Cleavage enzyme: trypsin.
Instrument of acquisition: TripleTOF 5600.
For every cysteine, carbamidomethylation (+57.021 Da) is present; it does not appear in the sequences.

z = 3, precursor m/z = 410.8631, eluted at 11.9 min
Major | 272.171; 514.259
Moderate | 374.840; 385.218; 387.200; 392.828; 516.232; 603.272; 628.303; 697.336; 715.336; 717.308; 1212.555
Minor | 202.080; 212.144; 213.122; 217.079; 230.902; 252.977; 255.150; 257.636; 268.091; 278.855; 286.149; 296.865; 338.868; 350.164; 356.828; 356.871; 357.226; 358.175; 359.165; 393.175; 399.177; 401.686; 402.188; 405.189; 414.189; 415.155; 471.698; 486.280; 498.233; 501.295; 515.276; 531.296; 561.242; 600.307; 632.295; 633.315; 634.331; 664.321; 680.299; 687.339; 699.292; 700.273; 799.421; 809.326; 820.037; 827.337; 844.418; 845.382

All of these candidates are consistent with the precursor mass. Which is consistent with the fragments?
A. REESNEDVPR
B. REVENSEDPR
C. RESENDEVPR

Answer: B
Matched b and y ions by option: 2 for A, 13 for B and 2 for C.

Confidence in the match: very high
Peak annotations:
202.080 → internal NS
257.636 → b4^2
272.171 → y2
286.149 → b2
357.226 → a3
358.175 → b6^2
359.165 → y6^2
385.218 → b3
387.200 → y3
405.189 → precursor-17^3
471.698 → b8-17^2
498.233 → y4-18
514.259 → b4
516.232 → y4
600.307 → a5
603.272 → y5
628.303 → b5
687.339 → a6
697.336 → b6-18
715.336 → b6
717.308 → y6
827.337 → b7-17